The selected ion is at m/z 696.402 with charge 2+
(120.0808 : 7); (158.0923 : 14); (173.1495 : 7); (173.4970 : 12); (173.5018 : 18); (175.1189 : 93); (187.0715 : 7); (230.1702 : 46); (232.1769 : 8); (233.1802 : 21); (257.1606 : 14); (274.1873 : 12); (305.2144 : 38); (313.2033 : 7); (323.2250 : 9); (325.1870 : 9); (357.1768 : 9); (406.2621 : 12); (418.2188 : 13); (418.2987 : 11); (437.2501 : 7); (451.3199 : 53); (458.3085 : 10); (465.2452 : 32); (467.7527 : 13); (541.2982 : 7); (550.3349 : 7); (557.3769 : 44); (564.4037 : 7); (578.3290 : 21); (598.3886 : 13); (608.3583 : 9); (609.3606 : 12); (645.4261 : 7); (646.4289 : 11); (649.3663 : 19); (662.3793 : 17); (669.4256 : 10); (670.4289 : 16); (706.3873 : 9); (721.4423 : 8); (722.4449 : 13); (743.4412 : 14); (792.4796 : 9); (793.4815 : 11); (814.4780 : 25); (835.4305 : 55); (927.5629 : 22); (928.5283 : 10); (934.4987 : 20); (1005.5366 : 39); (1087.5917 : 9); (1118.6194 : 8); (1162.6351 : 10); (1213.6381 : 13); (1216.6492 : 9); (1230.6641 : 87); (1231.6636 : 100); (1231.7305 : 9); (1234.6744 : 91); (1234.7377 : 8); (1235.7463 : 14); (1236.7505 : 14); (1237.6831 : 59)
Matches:
* [TMTpro]-C[Carbamidomethyl]IAGEVAIVR, very high, 99%
Modified residues: a TMTpro tag on the N-terminus and carbamidomethylation on C1; Molecular formula: C54[13C]7H107N15[15N]2O17S; Monoisotopic mass: 1390.7927 Da; Share of listed intensity explained: 38%; Bonds covered: 9 of 9; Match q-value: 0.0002; Protein match: Dmx-like 2 (Dmxl2, F1M3W5); Protein's organism: Rattus norvegicus; Precursor neutral mass: 1390.789 Da
Annotation:
(120.0808 : 7) ?; (158.0923 : 14) y1-NH3; (173.1495 : 7) ?; (173.4970 : 12) ?; (173.5018 : 18) ?; (175.1189 : 93) y1; (187.0715 : 7) ?; (230.1702 : 46) ?; (232.1769 : 8) ?; (233.1802 : 21) ?; (257.1606 : 14) y2-NH3; (274.1873 : 12) y2; (305.2144 : 38) intact tag; (313.2033 : 7) ?; (323.2250 : 9) ?; (325.1870 : 9) ?; (357.1768 : 9) internal AGEV; (406.2621 : 12) ?; (418.2188 : 13) ?; (418.2987 : 11) ?; (437.2501 : 7) a1; (451.3199 : 53) ?; (458.3085 : 10) y4; (465.2452 : 32) b1; (467.7527 : 13) ?; (541.2982 : 7) ?; (550.3349 : 7) a2; (557.3769 : 44) y5; (564.4037 : 7) ?; (578.3290 : 21) b2; (598.3886 : 13) ?; (608.3583 : 9) ?; (609.3606 : 12) ?; (645.4261 : 7) ?; (646.4289 : 11) ?; (649.3663 : 19) b3; (662.3793 : 17) ?; (669.4256 : 10) ?; (670.4289 : 16) ?; (706.3873 : 9) b4; (721.4423 : 8) ?; (722.4449 : 13) ?; (743.4412 : 14) y7; (792.4796 : 9) ?; (793.4815 : 11) ?; (814.4780 : 25) y8; (835.4305 : 55) b5; (927.5629 : 22) y9; (928.5283 : 10) ?; (934.4987 : 20) b6; (1005.5366 : 39) b7; (1087.5917 : 9) ?; (1118.6194 : 8) b8; (1162.6351 : 10) ?; (1213.6381 : 13) ?; (1216.6492 : 9) ?; (1230.6641 : 87) ?; (1231.6636 : 100) ?; (1231.7305 : 9) ?; (1234.6744 : 91) ?; (1234.7377 : 8) ?; (1235.7463 : 14) ?; (1236.7505 : 14) ?; (1237.6831 : 59) ?

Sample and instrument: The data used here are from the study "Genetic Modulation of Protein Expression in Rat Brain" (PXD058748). The biological source of the sample is Rattus norvegicus. Sample details: material: whole brain. The protease here was trypsin. Measured on Orbitrap Fusion (HCD).